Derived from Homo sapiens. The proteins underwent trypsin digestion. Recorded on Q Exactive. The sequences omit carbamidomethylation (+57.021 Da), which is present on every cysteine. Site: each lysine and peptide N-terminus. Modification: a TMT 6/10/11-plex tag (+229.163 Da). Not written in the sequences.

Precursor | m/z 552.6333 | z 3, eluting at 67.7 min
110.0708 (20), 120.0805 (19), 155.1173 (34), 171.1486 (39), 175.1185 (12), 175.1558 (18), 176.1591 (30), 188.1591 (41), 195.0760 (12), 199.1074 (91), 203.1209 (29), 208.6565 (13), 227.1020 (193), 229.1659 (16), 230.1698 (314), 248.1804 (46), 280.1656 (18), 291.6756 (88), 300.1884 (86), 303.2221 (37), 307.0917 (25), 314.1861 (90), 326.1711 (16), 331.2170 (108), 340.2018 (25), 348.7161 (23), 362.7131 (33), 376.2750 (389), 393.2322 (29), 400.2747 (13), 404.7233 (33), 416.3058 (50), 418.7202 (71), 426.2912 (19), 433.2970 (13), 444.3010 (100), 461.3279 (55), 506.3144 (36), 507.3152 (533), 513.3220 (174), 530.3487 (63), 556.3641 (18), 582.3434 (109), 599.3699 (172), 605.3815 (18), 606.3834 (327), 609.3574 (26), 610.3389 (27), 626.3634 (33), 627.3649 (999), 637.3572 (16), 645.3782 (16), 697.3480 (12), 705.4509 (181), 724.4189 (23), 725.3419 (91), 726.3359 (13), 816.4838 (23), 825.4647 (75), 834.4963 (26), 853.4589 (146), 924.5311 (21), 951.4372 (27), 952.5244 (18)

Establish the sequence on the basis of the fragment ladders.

The 3+ precursor at m/z 552.6333 corresponds to a neutral mass of 1654.878 Da.

y fragments, read from the C-terminus, starting with one water and one proton (19.018):
y1 376.2750: +357.2572 = K(+229.16)
y2 507.3152: +131.0402 = M
y3 606.3834: +99.0682 = V
y4 705.4509: +99.0675 = V
y5 834.4963: +129.0454 = E
Beyond the last y ion, up to the whole peptide (MH+): 821.39 = a gap, left open

From the N-terminus, the b series, with one proton (1.007) as its origin:
b1 331.2170: +330.2097 = T with the terminal +229.16
b2 444.3010: +113.0840 = L/I
b ion 725.3419: +281.0409 = a gap, left open
b ion 951.4372: +226.0953 = a gap that fits E + P (order open)

Between the cleavages of b 725.3419 and y 834.4963, by the precursor mass: 97.05 = P

The steps fix TL<gap 281.0409>PEVVMK, where a mass stands for residues that they leave open. I and L are not distinguished.

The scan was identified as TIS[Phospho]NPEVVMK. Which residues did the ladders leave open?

The gap of 281.0409 is S[Phospho]N, calculated 281.041.
Calculated mass 1654.877 Da; observed 1654.878 Da.

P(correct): 0.99
Matched peaks: 376.2750 y1 | 507.3152 y2 | 606.3834 y3 | 705.4509 y4 | 834.4963 y5 | 331.2170 b1 | 444.3010 b2 | 725.3419 b4 | 951.4372 b6 | 816.4838 y5-H2O | 426.2912 b2-H2O | 513.3220 b3-H3PO4 | 627.3649 b4-H3PO4 | 724.4189 b5-H3PO4 | 853.4589 b6-H3PO4 | 952.5244 b7-H3PO4 | 303.2221 a1 | 416.3058 a2 | 697.3480 a4 | 199.1074 internal-PE-CO | 227.1020 internal-PE | 326.1711 internal-PEV | 230.1698 whole tag